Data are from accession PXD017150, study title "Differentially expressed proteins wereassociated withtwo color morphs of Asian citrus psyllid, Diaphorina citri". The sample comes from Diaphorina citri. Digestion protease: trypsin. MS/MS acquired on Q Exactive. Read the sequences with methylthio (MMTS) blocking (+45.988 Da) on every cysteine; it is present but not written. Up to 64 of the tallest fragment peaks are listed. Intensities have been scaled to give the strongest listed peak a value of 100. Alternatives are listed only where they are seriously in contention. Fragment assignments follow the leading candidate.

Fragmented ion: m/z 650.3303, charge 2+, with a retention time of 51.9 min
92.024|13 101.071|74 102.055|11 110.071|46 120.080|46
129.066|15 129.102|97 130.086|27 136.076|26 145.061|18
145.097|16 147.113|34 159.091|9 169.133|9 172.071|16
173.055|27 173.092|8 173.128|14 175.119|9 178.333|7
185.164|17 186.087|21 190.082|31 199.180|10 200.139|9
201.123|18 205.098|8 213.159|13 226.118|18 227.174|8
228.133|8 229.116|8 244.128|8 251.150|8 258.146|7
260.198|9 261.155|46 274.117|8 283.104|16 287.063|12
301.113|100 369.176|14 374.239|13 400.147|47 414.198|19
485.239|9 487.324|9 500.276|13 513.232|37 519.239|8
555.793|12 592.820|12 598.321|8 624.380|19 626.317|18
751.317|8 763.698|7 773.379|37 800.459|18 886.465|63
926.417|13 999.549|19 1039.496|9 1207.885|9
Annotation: 147.113 (y1+); 261.155 (y2+); 374.239 (y3+); 487.324 (y4+); 624.380 (y5+); 773.379 (y6+); 886.465 (y7+); 999.549 (y8+); 500.276 (y8++); 592.820 (y10++); 173.055 (b2+); 301.113 (b3+); 414.198 (b4+); 926.417 (b8+); 1039.496 (b9+); 129.102 (y1-H2O+); 130.086 (y1-NH3+); 244.128 (y2-NH3+); 555.793 (y9-NH3++); 283.104 (b3-H2O+); 145.061 (a2+); 186.087 (internal-GQ); 199.180 (internal-IL-CO); 200.139 (internal-IN-CO); 227.174 (internal-IL); 228.133 (internal-IN); 251.150 (internal-HL); 287.063 (internal-CH); 400.147 (internal-LCH); 513.232 (internal-ILCH); 101.071 (Imm-Q); 110.071 (Imm-H)
Top candidate: DGQILCHLINK
P(correct): 99%
Molecular formula: C55H94N16O16S2
Matched intensity: 67%
Backbone bonds with an ion: 10 of 10
Protein: Transgelin (LOC103518515, A0A1S3DH29)
Location: 47-57